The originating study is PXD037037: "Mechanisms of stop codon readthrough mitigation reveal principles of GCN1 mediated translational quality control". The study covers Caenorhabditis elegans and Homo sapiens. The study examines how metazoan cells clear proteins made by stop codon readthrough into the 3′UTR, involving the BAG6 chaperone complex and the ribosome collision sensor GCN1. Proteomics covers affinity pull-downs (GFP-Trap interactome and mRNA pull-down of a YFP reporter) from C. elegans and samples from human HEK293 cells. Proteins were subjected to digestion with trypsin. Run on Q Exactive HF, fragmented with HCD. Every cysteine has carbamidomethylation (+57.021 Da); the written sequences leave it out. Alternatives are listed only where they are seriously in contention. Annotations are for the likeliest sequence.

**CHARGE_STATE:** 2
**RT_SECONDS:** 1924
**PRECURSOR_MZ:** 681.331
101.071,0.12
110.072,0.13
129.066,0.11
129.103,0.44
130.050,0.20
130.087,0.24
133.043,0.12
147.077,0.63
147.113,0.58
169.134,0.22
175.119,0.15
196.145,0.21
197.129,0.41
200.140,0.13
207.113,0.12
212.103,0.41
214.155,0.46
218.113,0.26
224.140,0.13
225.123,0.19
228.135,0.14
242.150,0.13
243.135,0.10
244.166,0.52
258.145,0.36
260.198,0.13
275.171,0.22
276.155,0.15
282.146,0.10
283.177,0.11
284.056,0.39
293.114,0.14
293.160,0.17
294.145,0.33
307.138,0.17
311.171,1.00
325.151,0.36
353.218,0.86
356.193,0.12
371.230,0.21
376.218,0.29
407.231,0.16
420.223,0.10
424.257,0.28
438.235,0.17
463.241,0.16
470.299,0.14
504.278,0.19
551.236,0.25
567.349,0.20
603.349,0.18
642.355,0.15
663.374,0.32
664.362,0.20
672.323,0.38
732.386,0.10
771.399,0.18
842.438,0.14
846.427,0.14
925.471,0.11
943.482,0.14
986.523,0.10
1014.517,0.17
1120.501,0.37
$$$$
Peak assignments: 147.113 y1 +K, 275.171 y3 +GA, 376.218 y4 +T, 504.278 y5 +Q, 603.349 y6 +V, 732.386 y7 +E, 846.427 y8 +N, 1120.501 y11 +GGC, 242.150 b2 +QL, 356.193 b4 +GG, 129.103 y1-H2O, 130.087 y1-NH3, 200.140 y2-H2O, 258.145 y3-NH3, 224.140 b2-H2O, 225.123 b2-NH3, 282.146 b3-NH3, 101.071 a1, 214.155 a2, 672.323 precursor-H2O^2, 228.135 int. LGG, 133.043 immonium C(cam)
Candidate: QLGGCNEVQTGAK (high)
Elemental formula: C54H92N18O21S | Calculated monoisotopic mass: 1360.6405 Da | Bonds covered: 9 of 12 | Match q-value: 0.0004 | Taxon: Caenorhabditis elegans | Stretches of unproven order: Q1-L2, G11-A12